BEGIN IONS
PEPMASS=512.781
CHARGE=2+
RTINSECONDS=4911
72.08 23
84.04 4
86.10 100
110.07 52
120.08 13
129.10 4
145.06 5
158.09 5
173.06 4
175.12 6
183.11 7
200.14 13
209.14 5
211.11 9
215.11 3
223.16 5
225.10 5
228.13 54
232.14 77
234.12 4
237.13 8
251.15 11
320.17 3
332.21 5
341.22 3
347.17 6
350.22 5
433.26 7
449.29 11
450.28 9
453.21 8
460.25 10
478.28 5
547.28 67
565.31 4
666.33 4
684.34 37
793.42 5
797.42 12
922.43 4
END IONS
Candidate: INLHSIDGR [99%]
Mods: none; Chemical formula: C43H73N15O14; Monoisotopic mass: 1023.5461 Da; Matched intensity: 84%; Bonds covered: 7 of 8; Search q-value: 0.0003; Source protein: Flagellin B (flaB, Q07911); Position in protein: 307-315; Organism: Helicobacter pylori
Ion assignments: Imm-L/I = 86.10, Imm-H = 110.07, internal DG-CO = 145.06, y1-NH3 = 158.09, internal DG = 173.06, y1 = 175.12, a2 = 200.14, b2-NH3 = 211.11, y2-NH3 = 215.11, internal LH-CO = 223.16, internal HS = 225.10, b2 = 228.13, y2 = 232.14, internal LH = 251.15, b3 = 341.22, y3 = 347.17, a4 = 450.28, internal HSID = 453.21, y4 = 460.25, b4 = 478.28, y5 = 547.28, b5 = 565.31, y6-H2O = 666.33, y6 = 684.34, b7 = 793.42, y7 = 797.42

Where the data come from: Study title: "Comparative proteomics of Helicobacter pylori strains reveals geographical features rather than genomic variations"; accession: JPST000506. The enzyme used for digestion was trypsin.